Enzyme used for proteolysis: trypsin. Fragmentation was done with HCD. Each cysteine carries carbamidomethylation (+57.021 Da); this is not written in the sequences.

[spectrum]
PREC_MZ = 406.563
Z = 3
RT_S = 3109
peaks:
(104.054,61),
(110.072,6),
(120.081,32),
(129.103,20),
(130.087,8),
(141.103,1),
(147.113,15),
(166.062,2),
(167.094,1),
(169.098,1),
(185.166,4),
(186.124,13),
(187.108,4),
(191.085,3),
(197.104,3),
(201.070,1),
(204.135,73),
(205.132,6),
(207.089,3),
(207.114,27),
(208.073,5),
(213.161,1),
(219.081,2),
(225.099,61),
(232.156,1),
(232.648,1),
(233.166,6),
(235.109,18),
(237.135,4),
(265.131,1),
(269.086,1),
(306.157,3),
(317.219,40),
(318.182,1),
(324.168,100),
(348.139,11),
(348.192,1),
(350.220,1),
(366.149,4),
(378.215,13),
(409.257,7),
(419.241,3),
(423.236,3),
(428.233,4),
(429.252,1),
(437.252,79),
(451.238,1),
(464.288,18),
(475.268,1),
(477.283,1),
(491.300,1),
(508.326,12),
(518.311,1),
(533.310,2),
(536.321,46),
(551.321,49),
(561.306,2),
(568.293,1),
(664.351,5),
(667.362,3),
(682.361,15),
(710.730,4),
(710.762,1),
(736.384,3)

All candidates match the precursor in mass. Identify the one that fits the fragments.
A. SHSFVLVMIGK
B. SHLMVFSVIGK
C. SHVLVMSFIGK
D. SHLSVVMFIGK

C, sequence SHVLVMSFIGK. Totals of matched b and y ions: 5 for A, 6 for B, 13 for C and 7 for D.

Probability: 0.99
Assignments: 104.054 is M immonium, 110.072 is H immonium, 120.081 is F immonium, 129.103 is y1-H2O, 130.087 is y1-NH3, 147.113 is y1, 185.166 is int(VL-CO), 186.124 is y2-H2O, 187.108 is y2-NH3, 191.085 is int(MS-CO), 197.104 is a2, 201.070 is int(MS-H2O), 204.135 is y2, 207.089 is b2-H2O, 207.114 is int(SF-CO), 213.161 is int(VL), 219.081 is int(MS), 225.099 is b2, 232.648 is y4++, 235.109 is int(SF), 237.135 is int(HV), 306.157 is b3-H2O, 317.219 is y3, 318.182 is int(FIG), 324.168 is b3, 348.139 is int(MSF-H2O), 348.192 is int(SFI), 350.220 is int(HVL), 366.149 is int(MSF), 409.257 is a4, 419.241 is b4-H2O, 437.252 is b4, 451.238 is b8++, 464.288 is y4, 508.326 is a5, 518.311 is b5-H2O, 533.310 is y5-H2O, 536.321 is b5, 551.321 is y5, 664.351 is y6-H2O, 667.362 is b6, 682.361 is y6, 736.384 is b7-H2O